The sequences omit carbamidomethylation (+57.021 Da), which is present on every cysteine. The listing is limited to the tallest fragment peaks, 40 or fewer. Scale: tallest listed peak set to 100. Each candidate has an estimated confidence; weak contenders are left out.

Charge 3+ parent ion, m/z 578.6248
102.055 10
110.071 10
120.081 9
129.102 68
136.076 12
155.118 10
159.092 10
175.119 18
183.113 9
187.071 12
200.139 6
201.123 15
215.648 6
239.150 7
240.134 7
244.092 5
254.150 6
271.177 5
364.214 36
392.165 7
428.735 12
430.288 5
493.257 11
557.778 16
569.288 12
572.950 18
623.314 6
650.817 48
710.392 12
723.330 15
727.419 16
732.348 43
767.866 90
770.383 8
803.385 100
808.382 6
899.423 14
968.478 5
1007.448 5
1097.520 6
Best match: KAAYWEEEPAEVRR (near certain, 99%)
Mods: none | Elemental formula: C77H116N22O24 | Error: -0.4 ppm | Share of listed intensity explained: 71% | Bond coverage: 10 of 13 | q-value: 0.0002 | Species: Homo sapiens | Measured neutral mass: 1732.853 Da | Residues the ladder does not order: P9-E11, V12-R13
Ions assigned: 175.12 [y1] | 430.29 [y3] | 215.65 [y3^2+] | 727.42 [y6] | 364.21 [y6^2+] | 428.74 [y7^2+] | 493.26 [y8^2+] | 557.78 [y9^2+] | 650.82 [y10^2+] | 732.35 [y11^2+] | 767.87 [y12^2+] | 803.39 [y13^2+] | 200.14 [b2] | 271.18 [b3] | 1007.45 [b8] | 710.39 [y6-NH3] | 968.48 [y8-NH3] | 1097.52 [y9-NH3] | 183.11 [b2-NH3] | 254.15 [b3-NH3] | 572.95 [parent-NH3^3+] | 102.06 [immonium E] | 136.08 [immonium Y] | 159.09 [immonium W]

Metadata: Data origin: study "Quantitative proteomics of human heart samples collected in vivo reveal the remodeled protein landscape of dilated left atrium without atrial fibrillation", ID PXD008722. Organism(s): Homo sapiens. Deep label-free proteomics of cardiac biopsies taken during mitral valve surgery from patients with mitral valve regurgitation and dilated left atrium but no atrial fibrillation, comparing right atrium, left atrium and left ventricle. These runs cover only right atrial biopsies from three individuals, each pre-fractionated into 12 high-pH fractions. Experimental condition: material: right atrium biopsy; clinical group: mitral valve regurgitation; fraction: 6. Protein cleavage by trypsin. How were the spectra acquired? On Q Exactive, using HCD.